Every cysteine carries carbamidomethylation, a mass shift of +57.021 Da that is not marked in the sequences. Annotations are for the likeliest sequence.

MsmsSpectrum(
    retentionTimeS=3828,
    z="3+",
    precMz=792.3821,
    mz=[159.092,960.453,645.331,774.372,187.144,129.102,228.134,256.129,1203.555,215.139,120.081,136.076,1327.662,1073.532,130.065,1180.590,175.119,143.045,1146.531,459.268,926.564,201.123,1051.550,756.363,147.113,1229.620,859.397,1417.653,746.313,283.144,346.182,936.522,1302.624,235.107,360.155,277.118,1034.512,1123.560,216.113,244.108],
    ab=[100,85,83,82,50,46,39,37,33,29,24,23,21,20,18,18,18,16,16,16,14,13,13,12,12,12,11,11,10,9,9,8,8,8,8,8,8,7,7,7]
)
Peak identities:
y(1) +R: 175.119
y(3) +NG: 346.182
y(4) +L: 459.268
y(6) +GE: 645.331
y(7) +E: 774.372
y(8) +W: 960.453
y(9) +W: 1146.531
y(10) +G: 1203.555
y(11) +V: 1302.624
y(12) +D: 1417.653
b(2) +TL: 215.139
b(9): 1073.532
b(11) +VG: 1229.620
y(7)-H2O: 756.363
a(2): 187.144
internal GW-CO: 216.113
internal IN: 228.134
internal GW: 244.108
imm. W: 159.092
Proposed sequence: TLINKDCIDVGWWEGELNGR (0.90)
Mods: only the fixed ones
Share of listed intensity explained: 66%
Backbone bonds with an ion: 11 of 19
Protein's organism: Homo sapiens
Observed mass: 2374.124 Da

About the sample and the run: The sample was sourced from Homo sapiens. Sample details: clinical group: histologically normal; time: adult; material: natural killer cells; extract: basic reversed-phase peptide fractionation; method: basic reversed-phase fractionation, LTQ Orbitrap Elite; fraction: 01. Acquired with HCD fragmentation.